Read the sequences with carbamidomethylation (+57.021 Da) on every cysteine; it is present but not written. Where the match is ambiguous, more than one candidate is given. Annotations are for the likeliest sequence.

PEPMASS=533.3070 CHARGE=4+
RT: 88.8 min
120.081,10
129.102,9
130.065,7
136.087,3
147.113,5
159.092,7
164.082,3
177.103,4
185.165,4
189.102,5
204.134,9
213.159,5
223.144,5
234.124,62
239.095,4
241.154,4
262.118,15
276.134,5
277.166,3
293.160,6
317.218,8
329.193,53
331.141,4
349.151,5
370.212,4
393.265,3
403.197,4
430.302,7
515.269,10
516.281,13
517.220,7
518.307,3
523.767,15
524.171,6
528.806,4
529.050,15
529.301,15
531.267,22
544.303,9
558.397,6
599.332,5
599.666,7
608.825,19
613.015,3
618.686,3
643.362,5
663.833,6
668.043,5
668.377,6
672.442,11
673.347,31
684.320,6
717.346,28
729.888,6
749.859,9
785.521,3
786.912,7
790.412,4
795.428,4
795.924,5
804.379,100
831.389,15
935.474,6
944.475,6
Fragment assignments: 147.113 y1, 204.134 y2, 317.218 y3, 430.302 y4, 558.397 y5, 672.442 y6, 785.521 y7, 393.265 y7 2+, 618.686 y16 3+, 164.082 b1, 277.166 b2, 518.307 b4, 544.303 b9 2+, 608.825 b10 2+, 673.347 b11 2+, 729.888 b12 2+, 786.912 b13 2+, 129.102 y1-H2O, 136.087 a1, 528.806 precursor-H2O 4+, 529.050 precursor-NH3 4+, 529.301 precursor-NH3 4+ 13C
ID: (+26)-HLQLAIRNDEELNKLLGK - 0.85; else something unlisted - 0.15
Modifications: an acetaldehyde adduct on the N-terminus
Theoretical neutral mass: 2129.1957 Da
Precursor mass error: +1.5 ppm
Matched intensity: 27%
Backbone bonds with an ion: 12 of 17
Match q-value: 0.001
Neutral mass: 2129.199 Da
Residues the ladder does not order: Q3-L4, A5-D9

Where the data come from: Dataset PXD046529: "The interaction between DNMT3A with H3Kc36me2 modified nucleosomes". Taxon: Homo sapiens. The sample: material: recombinant DNMT3A1 (1-427) in complex with H3Kc36me2 nucleosomes; treatment: EDC/sulfo-NHS cross-linking; extract: gel bands above DNMT3A1 1-427, tryptic digest. Proteins were cut into peptides with trypsin. The spectra were recorded on Orbitrap Fusion Lumos.